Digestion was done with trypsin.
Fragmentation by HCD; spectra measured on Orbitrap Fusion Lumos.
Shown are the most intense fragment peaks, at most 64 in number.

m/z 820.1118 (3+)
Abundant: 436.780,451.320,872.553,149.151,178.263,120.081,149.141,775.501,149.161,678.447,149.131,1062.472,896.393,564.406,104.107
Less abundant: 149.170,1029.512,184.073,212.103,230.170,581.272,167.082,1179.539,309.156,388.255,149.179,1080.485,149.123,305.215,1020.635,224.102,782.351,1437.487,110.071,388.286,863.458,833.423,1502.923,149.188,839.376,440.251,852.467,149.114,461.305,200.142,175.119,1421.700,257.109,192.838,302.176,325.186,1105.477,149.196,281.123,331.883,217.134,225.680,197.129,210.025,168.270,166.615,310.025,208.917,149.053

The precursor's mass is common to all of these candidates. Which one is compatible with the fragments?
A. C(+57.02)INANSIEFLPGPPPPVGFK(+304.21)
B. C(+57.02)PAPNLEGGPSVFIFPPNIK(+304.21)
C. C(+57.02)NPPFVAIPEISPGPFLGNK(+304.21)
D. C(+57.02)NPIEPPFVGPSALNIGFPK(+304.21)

Best fit: B

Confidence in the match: firm
Matched peaks:
451.320 y1+
564.406 y2+
678.447 y3+
775.501 y4+
388.255 y4++
872.553 y5+
436.780 y5++
782.351 b7+
839.376 b8+
896.393 b9+
1080.485 b11+
1179.539 b12+
1062.472 b11-H2O+
1421.700 b14-H2O+
212.103 internal-PN
309.156 internal-PPN
325.186 internal-PNL
120.081 imm. F
305.215 cleaved tag